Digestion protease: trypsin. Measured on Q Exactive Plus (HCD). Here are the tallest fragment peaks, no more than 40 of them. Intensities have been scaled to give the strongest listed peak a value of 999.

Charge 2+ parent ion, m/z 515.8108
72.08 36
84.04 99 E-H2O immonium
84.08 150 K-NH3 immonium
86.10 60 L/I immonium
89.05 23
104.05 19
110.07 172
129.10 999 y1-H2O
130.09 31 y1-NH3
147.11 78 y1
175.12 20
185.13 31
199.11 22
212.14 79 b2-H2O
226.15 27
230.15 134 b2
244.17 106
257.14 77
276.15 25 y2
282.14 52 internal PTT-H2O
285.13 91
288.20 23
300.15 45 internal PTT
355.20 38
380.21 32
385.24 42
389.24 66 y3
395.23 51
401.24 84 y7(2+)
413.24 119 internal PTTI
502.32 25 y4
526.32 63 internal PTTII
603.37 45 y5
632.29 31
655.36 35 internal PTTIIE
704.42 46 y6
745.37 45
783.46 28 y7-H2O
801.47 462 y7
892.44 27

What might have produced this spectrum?
TKPTTIIEK (high, 99%)